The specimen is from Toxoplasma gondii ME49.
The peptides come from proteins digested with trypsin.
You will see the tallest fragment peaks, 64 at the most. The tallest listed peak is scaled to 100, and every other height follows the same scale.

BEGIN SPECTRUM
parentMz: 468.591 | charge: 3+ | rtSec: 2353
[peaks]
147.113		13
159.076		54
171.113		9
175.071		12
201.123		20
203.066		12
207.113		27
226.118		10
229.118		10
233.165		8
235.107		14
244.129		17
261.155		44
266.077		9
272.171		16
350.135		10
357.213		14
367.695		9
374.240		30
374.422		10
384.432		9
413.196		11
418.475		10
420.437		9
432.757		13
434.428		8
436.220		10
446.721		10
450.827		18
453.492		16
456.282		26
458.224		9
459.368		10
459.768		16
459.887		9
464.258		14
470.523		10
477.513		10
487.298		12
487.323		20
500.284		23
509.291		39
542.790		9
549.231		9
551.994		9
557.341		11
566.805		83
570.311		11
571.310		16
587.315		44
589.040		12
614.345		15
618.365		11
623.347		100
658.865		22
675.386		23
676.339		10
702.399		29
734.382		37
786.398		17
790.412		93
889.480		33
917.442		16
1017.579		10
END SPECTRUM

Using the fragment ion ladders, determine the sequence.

The precursor ion at m/z 468.591 carries charge 3+, so its neutral mass is 1402.751 Da.

y ladder (C-terminus first), start = water + proton (19.018):
y1 147.113: +128.095 = K
y ion 261.155: +114.042 = tentatively N, or G + G
y ion 374.240: +113.085 = L/I
y ion 487.323: +113.083 = L/I
y ion 618.365: +131.042 = M
y ion 675.386: +57.021 = G
y ion 790.412: +115.026 = tentatively D
y ion 889.480: +99.068 = V
y ion 1017.579: +128.099 = K
Remaining mass between the last y ion and MH+: 386.18 = residues left unassigned

In the b series, reading runs from the N-terminus and begins at a proton (1.007):
b2 159.076: +158.069 = a gap that fits A + S, or G + T (order open)
b ion 614.345: +455.269 = residues left unassigned
b ion 786.398: +172.053 = a gap that fits D + G (order open)
b ion 917.442: +131.044 = M

Given the precursor mass, the b ion at 159.076 and the y ion at 1017.579 break bonds that are 228.11 apart: a gap that fits D + L/I, or E + V, or M + P (order open)

From these steps alone: <158.069><228.11>KV<115.026>GMLL<114.042>K. Each L may be isoleucine.

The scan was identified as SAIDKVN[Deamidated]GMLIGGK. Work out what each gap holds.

- SA: calculated 158.069, observed 158.069
- ID: calculated 228.111, observed 228.11
- N[Deamidated]: calculated 115.027, observed 115.026
- GG: calculated 114.043, observed 114.042
Total: 1402.749 Da calculated, 1402.751 Da from the precursor.

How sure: 99%
Fragment annotation: {"y1": 147.11, "y3": 261.16, "y4": 374.24, "y5": 487.32, "y6": 618.37, "y7": 675.39, "y8": 790.41, "y9": 889.48, "y10": 1017.58, "y10++": 509.29, "y11++": 566.81, "y12++": 623.35, "y13++": 658.87, "b2": 159.08, "b6": 614.35, "b8": 786.40, "b9": 917.44, "y3-NH3": 244.13, "y4-NH3": 357.21, "internal-IG": 171.11, "internal-ID-CO": 201.12, "internal-ID": 229.12, "internal-IDKV": 456.28, "internal-DKVN[Deamidated]": 458.22}